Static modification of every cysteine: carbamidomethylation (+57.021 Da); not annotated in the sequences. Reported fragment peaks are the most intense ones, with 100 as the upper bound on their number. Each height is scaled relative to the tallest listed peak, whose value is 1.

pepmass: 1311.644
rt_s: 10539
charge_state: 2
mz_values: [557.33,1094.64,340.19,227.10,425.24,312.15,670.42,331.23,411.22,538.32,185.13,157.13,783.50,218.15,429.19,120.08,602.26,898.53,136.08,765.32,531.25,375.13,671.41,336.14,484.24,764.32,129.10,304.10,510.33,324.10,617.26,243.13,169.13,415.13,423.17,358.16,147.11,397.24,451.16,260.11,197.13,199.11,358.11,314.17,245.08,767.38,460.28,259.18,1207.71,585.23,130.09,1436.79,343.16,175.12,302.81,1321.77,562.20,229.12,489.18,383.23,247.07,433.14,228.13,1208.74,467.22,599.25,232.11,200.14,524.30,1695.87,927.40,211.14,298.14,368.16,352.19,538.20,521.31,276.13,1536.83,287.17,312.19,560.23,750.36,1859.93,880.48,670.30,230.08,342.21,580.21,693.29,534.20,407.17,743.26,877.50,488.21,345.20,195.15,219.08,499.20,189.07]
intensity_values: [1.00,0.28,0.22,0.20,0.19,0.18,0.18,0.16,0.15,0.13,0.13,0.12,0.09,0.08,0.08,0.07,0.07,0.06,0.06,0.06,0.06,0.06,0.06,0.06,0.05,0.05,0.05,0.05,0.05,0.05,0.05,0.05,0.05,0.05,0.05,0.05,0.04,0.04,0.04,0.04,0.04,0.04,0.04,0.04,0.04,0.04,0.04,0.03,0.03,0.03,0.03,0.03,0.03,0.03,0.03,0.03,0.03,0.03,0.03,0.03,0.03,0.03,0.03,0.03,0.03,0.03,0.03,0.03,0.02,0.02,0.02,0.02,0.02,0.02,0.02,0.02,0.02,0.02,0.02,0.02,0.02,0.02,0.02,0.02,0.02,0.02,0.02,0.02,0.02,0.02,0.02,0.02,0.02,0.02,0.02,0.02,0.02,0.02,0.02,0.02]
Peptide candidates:
* ALEDMGFYCVDNLPVDLLPELAK (confidence 99%)
Mods: only the fixed ones
Chemical formula: C118H184N26O37S2
Matched intensity: 80%
Bond coverage: 19 of 22
Source protein: RNase adapter protein RapZ (rapZ, Q9ZA87)
Protein positions: 20-42
Protein's organism: Proteus mirabilis
Measured neutral mass: 2621.273 Da
Stretches of unproven order: A1-L2, C9-V10, P14-V15
Peak assignments:
120.08,F immonium
129.10,y1-H2O+
130.09,y1-NH3+
136.08,Y immonium
147.11,y1+
157.13,a2+
169.13,int(PV-CO)
185.13,b2+
189.07,int(MG)
197.13,int(PV)
199.11,int(PE-CO)
200.14,y2-H2O+
211.14,int(LP)
218.15,y2+
219.08,int(DM-CO)
227.10,int(PE)
228.13,int(NL)
229.12,int(DL)
230.08,int(DN)
232.11,int(CV-CO)
243.13,int(LE)
245.08,int(ED)
247.07,int(DM)
260.11,int(CV)
304.10,int(DMG)
312.15,int(PVD)
314.17,b3+
324.10,int(YC)
331.23,y3+
336.14,int(MGF)
340.19,int(LPE)
343.16,int(DNL)
358.16,int(LED)
368.16,int(GFY)
375.13,int(CVD)
411.22,int(PELA)
423.17,int(YCV)
425.24,int(LPVD)
429.19,b4+
433.14,int(EDMG)
451.16,int(DMGF)
460.28,y4+
489.18,int(CVDN)
538.20,int(YCVD)
538.32,int(PVDLL)
557.33,y5+
560.23,b5+
599.25,b6-H2O+
617.26,b6+
670.42,y6+
764.32,b7+
783.50,y7+
898.53,y8+
927.40,b8+
1094.64,y10+
1207.71,y11+
1321.77,y12+
1436.79,y13+

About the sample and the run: Species in the dataset: Candida albicans and Proteus mirabilis HI4320. Sample details: strain: HI4320; medium: KBM cell culture medium; treatment: none (unconditioned medium); time: 5 h. Proteins were cut into peptides with trypsin. Run on Q Exactive HF.